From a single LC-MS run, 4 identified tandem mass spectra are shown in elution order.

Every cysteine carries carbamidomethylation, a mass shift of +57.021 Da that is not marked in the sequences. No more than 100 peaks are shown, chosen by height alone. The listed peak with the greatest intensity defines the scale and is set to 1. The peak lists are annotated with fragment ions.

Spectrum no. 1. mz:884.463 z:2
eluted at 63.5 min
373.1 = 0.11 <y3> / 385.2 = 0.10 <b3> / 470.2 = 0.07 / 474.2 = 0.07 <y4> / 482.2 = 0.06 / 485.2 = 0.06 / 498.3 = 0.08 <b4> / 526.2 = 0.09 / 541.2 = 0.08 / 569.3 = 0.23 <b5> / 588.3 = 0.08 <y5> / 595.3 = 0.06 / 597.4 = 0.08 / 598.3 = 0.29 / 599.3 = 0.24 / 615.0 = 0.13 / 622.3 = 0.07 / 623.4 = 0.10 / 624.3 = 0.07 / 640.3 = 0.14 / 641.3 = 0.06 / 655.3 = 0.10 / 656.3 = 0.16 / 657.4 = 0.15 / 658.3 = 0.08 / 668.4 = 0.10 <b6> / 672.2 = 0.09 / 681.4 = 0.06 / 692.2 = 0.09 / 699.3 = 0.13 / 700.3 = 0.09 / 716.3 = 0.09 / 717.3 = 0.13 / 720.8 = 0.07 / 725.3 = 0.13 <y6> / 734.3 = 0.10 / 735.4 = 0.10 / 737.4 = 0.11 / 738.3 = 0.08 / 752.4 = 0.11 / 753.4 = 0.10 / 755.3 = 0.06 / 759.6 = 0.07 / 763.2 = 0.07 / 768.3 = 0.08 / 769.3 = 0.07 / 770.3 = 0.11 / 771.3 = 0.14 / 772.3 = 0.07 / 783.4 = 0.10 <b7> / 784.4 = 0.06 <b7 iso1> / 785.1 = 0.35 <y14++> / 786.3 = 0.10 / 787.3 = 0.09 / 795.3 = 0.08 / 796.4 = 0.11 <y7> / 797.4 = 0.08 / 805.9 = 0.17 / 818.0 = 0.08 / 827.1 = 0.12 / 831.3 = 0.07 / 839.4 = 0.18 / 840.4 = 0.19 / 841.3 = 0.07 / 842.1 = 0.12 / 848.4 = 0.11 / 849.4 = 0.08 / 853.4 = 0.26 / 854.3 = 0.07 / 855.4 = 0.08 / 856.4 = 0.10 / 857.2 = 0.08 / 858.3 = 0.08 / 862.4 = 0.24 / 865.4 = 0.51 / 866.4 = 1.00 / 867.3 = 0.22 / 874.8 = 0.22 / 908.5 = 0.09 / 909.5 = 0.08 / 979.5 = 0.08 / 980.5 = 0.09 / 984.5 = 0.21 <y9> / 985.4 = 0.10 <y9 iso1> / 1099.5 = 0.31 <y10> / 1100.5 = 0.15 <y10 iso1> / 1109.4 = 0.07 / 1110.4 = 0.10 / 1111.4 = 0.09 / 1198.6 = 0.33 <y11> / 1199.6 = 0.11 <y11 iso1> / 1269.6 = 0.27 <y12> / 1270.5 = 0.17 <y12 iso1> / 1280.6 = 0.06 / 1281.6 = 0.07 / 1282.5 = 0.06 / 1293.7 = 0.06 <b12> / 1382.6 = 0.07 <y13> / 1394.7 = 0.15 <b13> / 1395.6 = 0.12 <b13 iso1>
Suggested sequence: VVWLAVDSTAHNTPEK at M+1 - 0.99
Chemical formula: C79H123N21O25
Neutral mass: 1766.911 Da (M+1 peak)
Residues the ladder does not order: S8-T9, P14-K16

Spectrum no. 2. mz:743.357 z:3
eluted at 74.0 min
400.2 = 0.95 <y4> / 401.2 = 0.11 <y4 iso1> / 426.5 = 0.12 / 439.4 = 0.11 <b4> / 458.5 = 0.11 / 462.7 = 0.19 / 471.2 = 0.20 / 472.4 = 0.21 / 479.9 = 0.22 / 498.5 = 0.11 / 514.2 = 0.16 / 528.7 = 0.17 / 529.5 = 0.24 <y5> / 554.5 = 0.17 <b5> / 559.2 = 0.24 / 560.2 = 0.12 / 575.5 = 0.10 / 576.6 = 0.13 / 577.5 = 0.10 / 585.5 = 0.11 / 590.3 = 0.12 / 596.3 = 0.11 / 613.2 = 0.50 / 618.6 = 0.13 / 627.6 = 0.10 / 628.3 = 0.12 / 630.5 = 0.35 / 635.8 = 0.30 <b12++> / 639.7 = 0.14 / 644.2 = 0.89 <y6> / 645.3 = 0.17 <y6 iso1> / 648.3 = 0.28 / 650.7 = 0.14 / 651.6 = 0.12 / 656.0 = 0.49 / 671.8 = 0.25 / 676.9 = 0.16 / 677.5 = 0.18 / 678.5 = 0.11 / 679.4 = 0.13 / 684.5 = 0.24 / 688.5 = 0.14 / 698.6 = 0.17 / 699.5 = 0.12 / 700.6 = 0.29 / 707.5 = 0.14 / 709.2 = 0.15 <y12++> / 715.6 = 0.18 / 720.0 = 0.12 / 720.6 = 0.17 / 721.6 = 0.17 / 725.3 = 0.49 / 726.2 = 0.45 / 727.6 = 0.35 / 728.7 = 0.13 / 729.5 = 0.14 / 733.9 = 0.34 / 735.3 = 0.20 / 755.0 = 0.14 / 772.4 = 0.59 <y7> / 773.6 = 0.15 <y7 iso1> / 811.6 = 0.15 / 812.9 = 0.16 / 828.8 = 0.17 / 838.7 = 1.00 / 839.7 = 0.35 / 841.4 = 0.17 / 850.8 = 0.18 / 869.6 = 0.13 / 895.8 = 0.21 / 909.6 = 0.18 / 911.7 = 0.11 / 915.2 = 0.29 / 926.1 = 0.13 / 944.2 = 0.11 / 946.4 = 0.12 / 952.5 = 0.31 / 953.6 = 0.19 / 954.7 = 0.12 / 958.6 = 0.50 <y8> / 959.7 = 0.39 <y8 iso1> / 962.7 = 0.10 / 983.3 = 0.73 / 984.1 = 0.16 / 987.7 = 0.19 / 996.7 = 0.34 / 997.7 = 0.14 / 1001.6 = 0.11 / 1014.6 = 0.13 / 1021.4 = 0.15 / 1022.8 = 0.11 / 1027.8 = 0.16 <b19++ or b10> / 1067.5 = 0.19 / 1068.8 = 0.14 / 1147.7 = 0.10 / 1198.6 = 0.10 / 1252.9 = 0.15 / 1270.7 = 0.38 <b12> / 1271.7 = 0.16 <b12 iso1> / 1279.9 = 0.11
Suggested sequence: LVLLDGSNSQNEWQDEPGAR - 0.99
Chemical formula: C94H146N28O35
Neutral mass: 2227.049 Da
Peptide ends: one end was not made by the enzyme
Residues the ladder does not order: L1-L4, G6-N8, S9-E12, P17-R20

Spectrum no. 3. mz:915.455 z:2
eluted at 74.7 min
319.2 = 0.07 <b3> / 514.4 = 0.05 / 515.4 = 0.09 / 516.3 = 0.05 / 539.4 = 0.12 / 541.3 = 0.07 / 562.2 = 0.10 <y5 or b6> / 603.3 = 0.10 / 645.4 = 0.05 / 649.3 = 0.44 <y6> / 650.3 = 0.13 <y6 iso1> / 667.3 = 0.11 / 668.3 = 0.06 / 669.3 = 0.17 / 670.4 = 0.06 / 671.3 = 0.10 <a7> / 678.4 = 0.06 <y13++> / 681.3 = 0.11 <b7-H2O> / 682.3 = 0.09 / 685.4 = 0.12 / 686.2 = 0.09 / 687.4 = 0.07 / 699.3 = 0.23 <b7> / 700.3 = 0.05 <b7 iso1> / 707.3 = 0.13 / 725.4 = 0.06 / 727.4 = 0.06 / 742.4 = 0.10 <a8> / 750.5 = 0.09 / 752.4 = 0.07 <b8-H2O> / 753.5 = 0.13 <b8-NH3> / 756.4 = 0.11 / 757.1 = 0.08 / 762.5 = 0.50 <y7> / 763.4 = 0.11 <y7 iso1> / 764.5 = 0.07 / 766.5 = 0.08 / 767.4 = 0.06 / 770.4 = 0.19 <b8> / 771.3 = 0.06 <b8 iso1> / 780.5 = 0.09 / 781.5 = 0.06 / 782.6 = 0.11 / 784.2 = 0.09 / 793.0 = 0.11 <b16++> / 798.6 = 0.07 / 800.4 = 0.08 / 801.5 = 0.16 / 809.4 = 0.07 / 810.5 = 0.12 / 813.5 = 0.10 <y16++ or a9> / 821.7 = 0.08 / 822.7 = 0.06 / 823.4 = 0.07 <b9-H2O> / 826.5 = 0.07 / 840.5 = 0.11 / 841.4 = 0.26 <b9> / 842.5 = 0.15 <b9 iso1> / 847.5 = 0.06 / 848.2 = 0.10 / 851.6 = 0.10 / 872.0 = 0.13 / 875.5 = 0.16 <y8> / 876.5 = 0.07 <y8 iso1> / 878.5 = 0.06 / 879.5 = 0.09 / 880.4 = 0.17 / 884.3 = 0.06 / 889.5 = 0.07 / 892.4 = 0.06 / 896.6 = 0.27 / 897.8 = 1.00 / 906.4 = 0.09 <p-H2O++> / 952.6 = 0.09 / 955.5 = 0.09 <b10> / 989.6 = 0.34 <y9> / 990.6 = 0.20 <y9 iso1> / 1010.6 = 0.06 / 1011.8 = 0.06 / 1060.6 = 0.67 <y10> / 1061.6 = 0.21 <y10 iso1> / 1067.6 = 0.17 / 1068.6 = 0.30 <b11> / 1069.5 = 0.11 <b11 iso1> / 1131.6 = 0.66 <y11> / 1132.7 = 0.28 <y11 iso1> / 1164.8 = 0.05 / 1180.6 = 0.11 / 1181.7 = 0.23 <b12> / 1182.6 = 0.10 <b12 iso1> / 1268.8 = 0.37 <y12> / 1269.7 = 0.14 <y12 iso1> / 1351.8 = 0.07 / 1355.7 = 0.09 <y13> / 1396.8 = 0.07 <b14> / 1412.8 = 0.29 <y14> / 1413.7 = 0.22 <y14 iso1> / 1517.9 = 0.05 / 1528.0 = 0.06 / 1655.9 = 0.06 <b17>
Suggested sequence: FGNVGSHAANILSQMGAR - 0.99
Chemical formula: C77H124N26O24S
Neutral mass: 1828.895 Da
Peptide ends: one end was not made by the enzyme
Residues the ladder does not order: F1-N3, S13-Q14, M15-G16

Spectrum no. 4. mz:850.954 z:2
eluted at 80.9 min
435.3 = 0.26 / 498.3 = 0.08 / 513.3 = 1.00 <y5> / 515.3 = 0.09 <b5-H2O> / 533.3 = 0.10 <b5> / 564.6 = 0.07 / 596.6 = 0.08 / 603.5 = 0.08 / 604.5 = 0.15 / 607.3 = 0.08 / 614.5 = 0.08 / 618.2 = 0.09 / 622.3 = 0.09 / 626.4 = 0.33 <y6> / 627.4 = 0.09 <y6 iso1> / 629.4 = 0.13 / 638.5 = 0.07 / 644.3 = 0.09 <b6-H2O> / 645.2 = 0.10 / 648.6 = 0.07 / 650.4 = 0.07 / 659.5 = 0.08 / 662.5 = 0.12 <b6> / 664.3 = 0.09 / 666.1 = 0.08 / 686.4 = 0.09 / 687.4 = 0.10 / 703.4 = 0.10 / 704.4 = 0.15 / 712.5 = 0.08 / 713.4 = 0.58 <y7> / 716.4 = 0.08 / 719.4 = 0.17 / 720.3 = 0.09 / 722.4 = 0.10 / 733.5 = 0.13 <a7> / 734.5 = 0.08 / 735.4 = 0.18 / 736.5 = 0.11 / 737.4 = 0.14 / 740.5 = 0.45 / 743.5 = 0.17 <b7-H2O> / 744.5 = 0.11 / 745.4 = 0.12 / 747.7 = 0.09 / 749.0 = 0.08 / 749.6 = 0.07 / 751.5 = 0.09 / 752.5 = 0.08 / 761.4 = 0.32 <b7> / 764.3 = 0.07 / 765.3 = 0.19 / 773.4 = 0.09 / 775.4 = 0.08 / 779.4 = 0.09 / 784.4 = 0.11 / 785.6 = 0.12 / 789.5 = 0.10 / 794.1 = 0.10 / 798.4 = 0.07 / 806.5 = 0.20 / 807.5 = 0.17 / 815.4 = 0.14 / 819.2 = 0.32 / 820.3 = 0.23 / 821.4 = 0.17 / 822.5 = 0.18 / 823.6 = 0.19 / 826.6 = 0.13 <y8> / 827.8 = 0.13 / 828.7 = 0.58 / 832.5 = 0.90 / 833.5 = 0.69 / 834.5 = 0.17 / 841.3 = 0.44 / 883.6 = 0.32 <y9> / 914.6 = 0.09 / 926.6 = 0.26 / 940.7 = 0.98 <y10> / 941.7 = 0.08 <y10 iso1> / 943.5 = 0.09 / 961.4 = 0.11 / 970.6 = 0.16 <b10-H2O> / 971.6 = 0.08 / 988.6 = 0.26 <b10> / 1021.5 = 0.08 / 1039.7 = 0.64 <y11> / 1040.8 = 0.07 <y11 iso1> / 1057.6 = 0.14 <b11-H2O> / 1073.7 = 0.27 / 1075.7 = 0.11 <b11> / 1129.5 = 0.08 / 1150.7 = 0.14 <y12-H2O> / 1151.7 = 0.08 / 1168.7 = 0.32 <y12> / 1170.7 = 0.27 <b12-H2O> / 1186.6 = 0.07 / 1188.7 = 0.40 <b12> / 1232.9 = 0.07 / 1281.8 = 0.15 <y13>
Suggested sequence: FSGQLEVGGLSLPSGPR - 0.99
Chemical formula: C75H121N21O24
Neutral mass: 1699.893 Da
Peptide ends: one end was not made by the enzyme
Residues the ladder does not order: F1-Q4, P13-R17

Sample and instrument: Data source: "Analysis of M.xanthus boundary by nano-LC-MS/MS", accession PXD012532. The origin of the sample is Myxococcus xanthus DK 1622. The sample: strain: DK1622; material: colony cells from interaction zone; medium: CTT agar (1.5%); pairing: wild type with wild type (non-boundary); genotype: wild type. For digestion, trypsin was used. Mass spectrometer: LTQ Orbitrap Velos. Fragmentation method: CID. The fragment scans are low resolution (about ±0.5 m/z).